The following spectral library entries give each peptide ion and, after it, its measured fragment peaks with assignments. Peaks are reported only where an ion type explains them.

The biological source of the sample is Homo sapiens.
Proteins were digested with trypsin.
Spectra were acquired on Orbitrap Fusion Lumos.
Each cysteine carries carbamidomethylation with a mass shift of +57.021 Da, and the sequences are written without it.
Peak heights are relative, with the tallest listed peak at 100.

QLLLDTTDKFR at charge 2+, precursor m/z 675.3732
120.081, 9 = imm F; 175.119, 17 = y1; 201.123, 9 = int. LD-CO; 214.155, 65 = a2; 224.139, 28 = b2-H2O; 225.123, 7 = b2-NH3
227.176, 8 = int. LL; 229.117, 5 = int. LD; 242.150, 53 = b2; 322.189, 11 = y2; 337.224, 15 = b3-H2O; 338.209, 18 = b3-NH3
355.235, 43 = b3; 450.285, 35 = y3; 498.266, 15 = y8^2; 554.805, 14 = y9^2; 611.345, 6 = y10^2; 666.370, 75 = y5
666.869, 86 = precursor-NH3^2; 749.397, 9 = y6-H2O; 750.389, 5 = y6-NH3; 767.407, 58 = y6; 864.426, 6 = y7-H2O; 865.418, 8 = y7-NH3
882.435, 100 = y7; 977.507, 8 = y8-H2O; 978.497, 7 = y8-NH3; 995.519, 93 = y8; 1108.602, 79 = y9; 1221.685, 6 = y10
Estimated confidence: 0.99